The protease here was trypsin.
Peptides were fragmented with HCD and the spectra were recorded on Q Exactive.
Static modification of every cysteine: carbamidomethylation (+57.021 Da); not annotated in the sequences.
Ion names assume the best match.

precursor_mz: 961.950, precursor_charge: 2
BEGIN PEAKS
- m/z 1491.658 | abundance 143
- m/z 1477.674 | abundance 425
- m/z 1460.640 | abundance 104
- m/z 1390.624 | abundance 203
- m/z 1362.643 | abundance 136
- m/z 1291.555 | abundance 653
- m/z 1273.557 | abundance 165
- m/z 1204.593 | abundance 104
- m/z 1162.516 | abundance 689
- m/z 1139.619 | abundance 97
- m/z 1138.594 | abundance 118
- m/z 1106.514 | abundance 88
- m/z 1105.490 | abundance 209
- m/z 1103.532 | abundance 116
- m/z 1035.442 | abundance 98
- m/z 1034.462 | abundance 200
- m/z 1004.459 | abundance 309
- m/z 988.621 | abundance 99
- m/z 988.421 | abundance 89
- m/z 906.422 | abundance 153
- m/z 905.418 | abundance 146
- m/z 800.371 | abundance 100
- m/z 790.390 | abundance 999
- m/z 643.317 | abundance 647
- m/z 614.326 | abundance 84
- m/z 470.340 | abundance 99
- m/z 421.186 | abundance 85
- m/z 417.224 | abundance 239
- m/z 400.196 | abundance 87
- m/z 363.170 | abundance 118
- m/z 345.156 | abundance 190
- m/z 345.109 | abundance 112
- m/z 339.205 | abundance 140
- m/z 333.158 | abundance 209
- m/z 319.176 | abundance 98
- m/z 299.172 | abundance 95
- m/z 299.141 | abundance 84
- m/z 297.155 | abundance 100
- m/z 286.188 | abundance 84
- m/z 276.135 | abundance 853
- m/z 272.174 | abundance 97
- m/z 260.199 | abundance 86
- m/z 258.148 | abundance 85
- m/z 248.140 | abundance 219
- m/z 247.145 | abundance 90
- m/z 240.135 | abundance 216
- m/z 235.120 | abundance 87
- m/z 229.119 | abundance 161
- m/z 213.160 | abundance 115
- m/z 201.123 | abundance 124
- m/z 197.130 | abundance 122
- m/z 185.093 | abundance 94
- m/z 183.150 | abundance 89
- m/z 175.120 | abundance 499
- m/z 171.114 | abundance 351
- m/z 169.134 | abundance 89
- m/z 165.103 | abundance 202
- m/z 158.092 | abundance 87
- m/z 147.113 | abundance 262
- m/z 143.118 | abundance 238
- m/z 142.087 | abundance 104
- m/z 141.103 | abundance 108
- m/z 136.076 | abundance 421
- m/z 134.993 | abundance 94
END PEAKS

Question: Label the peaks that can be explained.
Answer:
mz,ion
175.12,y1 +R
417.22,y4 +NGA
643.32,y6 +PE
790.39,y7 +F
905.42,y8 +D
1034.46,y9 +E
1105.49,y10 +A
1162.52,y11 +G
1291.56,y12 +E
1390.62,y13 +V
1477.67,y14 +S
171.11,b2 +AV
158.09,y1-17
400.20,y4-17
1273.56,y12-18
1460.64,y14-17
614.33,b6-18
143.12,a2
201.12,int(VE-28)
229.12,int(VE)
247.15,int(VF)
248.14,int(FQ-28)
276.14,int(FQ)
345.16,int(FQS-18)
363.17,int(FQS)
906.42,y8 iso1

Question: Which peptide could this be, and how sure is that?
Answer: AVFQSVEGAEDFPENGAR [99%]

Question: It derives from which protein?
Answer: N-acetylmuramic acid 6-phosphate etherase (murQ, Q1Q604, Kuenenia stuttgartiensis), residues 121 to 138 (not unique: other genes encoding it, 1).

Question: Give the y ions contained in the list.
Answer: y1, y4, y6, y7, y8, y9, y10, y11, y12, y13 and y14.

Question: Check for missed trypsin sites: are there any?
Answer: No, none.

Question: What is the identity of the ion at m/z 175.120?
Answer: The peak at m/z 175.120 comes from y1, that is, the last residue (R), charge 1+.